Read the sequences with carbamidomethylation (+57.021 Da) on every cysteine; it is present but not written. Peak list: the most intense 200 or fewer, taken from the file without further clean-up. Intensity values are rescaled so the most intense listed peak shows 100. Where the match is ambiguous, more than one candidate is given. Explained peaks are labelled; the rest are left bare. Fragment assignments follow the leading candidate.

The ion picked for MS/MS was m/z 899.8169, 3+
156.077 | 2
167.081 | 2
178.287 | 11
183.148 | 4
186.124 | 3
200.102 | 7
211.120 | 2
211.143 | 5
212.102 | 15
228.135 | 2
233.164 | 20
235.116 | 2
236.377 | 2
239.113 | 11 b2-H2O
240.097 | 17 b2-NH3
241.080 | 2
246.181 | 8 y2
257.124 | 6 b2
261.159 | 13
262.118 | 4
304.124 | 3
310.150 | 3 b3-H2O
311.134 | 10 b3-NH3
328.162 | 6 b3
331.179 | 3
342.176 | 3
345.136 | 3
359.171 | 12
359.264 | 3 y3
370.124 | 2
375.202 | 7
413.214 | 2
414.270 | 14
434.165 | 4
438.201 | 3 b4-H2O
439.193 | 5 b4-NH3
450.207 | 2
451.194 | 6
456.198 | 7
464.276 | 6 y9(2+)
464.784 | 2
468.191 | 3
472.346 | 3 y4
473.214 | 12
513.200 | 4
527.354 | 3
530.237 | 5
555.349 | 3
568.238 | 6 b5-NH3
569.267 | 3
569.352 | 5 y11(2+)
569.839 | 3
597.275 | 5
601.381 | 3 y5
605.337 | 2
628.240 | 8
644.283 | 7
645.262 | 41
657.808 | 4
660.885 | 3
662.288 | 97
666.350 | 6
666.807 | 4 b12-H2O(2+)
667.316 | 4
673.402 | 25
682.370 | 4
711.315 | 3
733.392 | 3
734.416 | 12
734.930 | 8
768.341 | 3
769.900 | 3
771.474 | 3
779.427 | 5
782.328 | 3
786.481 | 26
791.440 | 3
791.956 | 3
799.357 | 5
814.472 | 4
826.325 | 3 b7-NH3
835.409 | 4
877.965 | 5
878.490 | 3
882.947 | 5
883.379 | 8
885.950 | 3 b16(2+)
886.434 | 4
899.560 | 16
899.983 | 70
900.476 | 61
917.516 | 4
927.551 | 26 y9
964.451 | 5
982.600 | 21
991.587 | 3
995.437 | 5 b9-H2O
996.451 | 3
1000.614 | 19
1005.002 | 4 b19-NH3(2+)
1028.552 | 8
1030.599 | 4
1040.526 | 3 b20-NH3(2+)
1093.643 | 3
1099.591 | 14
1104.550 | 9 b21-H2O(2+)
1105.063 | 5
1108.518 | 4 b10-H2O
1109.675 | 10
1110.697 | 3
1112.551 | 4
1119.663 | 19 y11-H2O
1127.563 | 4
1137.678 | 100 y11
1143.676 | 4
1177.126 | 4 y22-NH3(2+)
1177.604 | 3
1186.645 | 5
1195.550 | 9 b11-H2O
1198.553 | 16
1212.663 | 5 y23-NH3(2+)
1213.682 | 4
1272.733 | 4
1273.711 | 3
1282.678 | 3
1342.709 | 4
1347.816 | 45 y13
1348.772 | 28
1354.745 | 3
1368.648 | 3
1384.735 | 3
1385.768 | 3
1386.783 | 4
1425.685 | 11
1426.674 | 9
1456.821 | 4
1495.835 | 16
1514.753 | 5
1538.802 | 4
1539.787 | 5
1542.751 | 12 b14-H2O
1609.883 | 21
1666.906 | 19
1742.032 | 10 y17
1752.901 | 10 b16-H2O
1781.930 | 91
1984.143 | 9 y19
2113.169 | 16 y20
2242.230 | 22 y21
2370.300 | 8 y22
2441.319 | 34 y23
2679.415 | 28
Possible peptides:
1) QQAQEEELGISHPIPLPSAAELLVK [probable]
Mods: none
Matched intensity: 30%
Backbone bonds with an ion: 13 of 24
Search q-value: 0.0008
Measured neutral mass: 2696.429 Da
Residues whose order the peaks leave open: E7-L8, G9-H12, P13-I14, P15-L16, P17-A20, V24-K25

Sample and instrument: organism=Mus musculus. The sample: strain: EGFP-SSC cell line; material: spermatogonial stem cell lysate; time: 48 h differentiation co-culture; extract: biotin-streptavidin peptide pull-down, on-bead digest. Enzyme used for proteolysis: trypsin. The mass spectrometer was Orbitrap Fusion Lumos. Note that fragments of known charge are reported as if singly charged.